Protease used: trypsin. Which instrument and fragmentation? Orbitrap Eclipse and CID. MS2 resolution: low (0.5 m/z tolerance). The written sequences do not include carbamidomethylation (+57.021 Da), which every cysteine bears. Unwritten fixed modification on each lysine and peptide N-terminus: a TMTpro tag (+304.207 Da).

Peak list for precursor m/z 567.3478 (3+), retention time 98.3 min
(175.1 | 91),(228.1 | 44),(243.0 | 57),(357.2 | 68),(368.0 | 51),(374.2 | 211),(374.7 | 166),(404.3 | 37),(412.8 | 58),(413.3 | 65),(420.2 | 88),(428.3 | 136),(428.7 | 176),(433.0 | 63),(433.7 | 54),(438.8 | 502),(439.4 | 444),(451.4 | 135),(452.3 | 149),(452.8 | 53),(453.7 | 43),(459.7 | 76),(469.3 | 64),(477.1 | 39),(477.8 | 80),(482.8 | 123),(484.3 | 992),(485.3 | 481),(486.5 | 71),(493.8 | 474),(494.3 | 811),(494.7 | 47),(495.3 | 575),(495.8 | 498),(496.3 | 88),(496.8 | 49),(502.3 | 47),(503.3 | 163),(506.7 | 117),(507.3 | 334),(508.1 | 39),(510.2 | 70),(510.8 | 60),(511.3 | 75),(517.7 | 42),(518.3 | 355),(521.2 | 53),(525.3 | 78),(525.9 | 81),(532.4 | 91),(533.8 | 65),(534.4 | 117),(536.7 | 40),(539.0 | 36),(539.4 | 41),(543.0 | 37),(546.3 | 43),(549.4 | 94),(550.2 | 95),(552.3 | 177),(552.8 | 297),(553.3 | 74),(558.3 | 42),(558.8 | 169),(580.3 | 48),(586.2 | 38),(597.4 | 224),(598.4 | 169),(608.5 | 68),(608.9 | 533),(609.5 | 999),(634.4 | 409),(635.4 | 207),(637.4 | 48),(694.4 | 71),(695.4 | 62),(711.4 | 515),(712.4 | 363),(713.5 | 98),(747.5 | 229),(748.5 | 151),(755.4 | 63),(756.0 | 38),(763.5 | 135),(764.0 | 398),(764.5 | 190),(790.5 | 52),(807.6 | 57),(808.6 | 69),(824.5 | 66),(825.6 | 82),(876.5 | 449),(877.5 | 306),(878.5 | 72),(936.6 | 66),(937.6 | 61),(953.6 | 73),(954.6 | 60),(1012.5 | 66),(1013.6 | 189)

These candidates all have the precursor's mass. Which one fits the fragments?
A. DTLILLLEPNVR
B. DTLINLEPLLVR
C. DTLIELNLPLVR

C - DTLIELNLPLVR.

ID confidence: very high, 99%
Fragment matches:
175.1: y(1)
412.8: y(7)(2+)
420.2: b(1)
484.3: y(4)
503.3: b(2)-H2O
521.2: b(2)
552.8: b(7)(2+)
597.4: y(5)
608.9: b(8)(2+)
634.4: b(3)
635.4: b(3) 13C
711.4: y(6)
747.5: b(4)
763.5: b(11)(2+)
824.5: y(7)
876.5: b(5)
877.5: b(5) 13C
953.6: y(8)